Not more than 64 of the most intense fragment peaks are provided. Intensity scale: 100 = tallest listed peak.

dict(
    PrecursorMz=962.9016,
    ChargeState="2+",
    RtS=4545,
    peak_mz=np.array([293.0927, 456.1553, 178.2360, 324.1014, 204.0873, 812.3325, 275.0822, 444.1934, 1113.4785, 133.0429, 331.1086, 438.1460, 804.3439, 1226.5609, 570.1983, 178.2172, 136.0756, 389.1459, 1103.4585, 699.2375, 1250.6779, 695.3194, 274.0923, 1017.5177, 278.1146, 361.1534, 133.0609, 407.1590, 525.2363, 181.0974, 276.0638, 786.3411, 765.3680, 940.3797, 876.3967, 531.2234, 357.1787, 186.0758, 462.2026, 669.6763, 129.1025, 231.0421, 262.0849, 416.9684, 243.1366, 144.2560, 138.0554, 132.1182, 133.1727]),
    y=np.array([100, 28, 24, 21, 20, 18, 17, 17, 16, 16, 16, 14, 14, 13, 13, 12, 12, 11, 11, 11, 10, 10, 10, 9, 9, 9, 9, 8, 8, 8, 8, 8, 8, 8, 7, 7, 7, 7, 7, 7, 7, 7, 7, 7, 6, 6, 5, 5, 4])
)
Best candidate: C[Carbamidomethyl]TSIC[Carbamidomethyl]SLYQLENYC[Carbamidomethyl]N (high, 99%)
Mods: carbamidomethylation on C1, carbamidomethylation on C5 and carbamidomethylation on C14 | Explained intensity: 69% | Backbone bonds with an ion: 10 of 14
Labelled peaks:
| m/z | ion |
|---|---|
| 133.0429 | a1 |
| 133.0609 | y1 |
| 136.0756 | imm(Y) |
| 243.1366 | int LE |
| 262.0849 | b2 |
| 275.0822 | y2-H2O |
| 276.0638 | y2-NH3 |
| 278.1146 | int NY |
| 293.0927 | y2 |
| 324.1014 | int YC[Carbamidomethyl] |
| 331.1086 | b3-H2O |
| 357.1787 | int LEN |
| 361.1534 | int SIC[Carbamidomethyl] |
| 389.1459 | int ENY-H2O |
| 407.1590 | int ENY |
| 438.1460 | y3-H2O |
| 444.1934 | b4-H2O |
| 456.1553 | y3 |
| 462.2026 | b4 |
| 570.1983 | y4 |
| 699.2375 | y5 |
| 804.3439 | b7-H2O |
| 812.3325 | y6 |
| 940.3797 | y7 |
| 1103.4585 | y8 |
| 1113.4785 | b9 |
| 1226.5609 | b10 |

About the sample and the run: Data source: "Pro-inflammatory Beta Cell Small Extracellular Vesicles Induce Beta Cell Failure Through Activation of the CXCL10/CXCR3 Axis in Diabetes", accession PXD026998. The sample under study is from Mus musculus. The sample: strain: MIN6; material: small extracellular vesicles from beta cells. enzyme=trypsin. Fragmentation was carried out by HCD, with Orbitrap Fusion Lumos as the instrument.